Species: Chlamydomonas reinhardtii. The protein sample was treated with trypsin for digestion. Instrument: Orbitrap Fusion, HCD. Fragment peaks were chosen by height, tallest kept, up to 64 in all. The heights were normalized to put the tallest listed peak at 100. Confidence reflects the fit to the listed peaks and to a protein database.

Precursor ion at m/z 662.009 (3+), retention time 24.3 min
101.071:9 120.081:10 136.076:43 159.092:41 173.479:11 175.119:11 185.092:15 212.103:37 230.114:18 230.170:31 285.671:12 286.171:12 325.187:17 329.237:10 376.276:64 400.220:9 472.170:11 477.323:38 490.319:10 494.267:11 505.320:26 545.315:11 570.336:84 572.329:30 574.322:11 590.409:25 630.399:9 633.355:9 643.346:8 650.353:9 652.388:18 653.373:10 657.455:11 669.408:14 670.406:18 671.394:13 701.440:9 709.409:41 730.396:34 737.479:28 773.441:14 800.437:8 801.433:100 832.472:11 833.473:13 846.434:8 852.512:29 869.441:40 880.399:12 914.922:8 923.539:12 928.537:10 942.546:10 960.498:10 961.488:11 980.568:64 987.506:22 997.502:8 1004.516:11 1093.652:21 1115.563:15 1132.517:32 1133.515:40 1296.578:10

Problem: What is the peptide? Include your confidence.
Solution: (tmt)-VTDAGGAWQC(cam)GFEK(tmt) [very likely, 90%]

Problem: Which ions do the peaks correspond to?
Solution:
801.433 b7
376.276 y1
159.092 immonium W
709.409 y4
869.441 y5
730.396 b6
230.170 intact tag
505.320 y2
987.506 b8
652.388 y3
1115.563 b9
773.441 a7
545.315 b3
329.237 b1
120.081 immonium F
101.071 immonium Q
997.502 y6

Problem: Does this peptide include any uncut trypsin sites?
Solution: None present.